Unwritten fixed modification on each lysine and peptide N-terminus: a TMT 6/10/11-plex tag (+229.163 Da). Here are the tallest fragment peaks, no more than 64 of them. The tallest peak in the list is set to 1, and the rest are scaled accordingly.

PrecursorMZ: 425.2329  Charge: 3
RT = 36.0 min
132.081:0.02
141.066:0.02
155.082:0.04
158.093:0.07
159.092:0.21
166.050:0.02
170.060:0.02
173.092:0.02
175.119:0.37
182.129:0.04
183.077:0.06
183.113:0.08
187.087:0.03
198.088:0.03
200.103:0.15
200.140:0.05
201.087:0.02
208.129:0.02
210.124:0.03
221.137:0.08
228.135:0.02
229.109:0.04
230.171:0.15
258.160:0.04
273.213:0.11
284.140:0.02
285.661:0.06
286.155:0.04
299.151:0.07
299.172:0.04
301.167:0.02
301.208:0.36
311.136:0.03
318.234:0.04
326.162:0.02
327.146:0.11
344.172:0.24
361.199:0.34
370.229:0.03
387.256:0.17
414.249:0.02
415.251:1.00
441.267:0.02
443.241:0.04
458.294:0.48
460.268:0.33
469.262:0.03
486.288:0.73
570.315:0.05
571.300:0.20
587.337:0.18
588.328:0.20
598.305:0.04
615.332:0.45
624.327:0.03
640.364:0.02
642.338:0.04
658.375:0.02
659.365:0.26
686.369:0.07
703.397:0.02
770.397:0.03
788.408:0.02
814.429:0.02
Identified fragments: 175.119 is y1; 361.199 is y2; 460.268 is y3; 588.328 is y4; 659.365 is y5; 788.408 is y6; 301.208 is b1; 415.251 is b2; 486.288 is b3; 615.332 is b4; 686.369 is b5; 814.429 is b6; 158.093 is y1-NH3; 344.172 is y2-NH3; 443.241 is y3-NH3; 570.315 is y4-H2O; 571.300 is y4-NH3; 286.155 is y4-NH3(2+); 642.338 is y5-NH3; 770.397 is y6-H2O; 469.262 is b3-NH3; 598.305 is b4-NH3; 273.213 is a1; 387.256 is a2; 458.294 is a3; 587.337 is a4; 658.375 is a5; 173.092 is int. AE-CO; 183.077 is int. AE-H2O; 200.103 is int. AQ; 200.140 is int. QV-CO; 201.087 is int. AE; 228.135 is int. QV; 299.172 is int. AQV; 159.092 is immonium W; 230.171 is cleaved tag
Assignment: ANAEAQVWR (confidence 99%)
PTMs: only the fixed ones

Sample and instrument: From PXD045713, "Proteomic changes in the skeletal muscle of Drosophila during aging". Sample from Drosophila melanogaster. Peptides were produced with trypsin as the protease. The peptide ions were fragmented by HCD; the mass spectrometer was Orbitrap Fusion.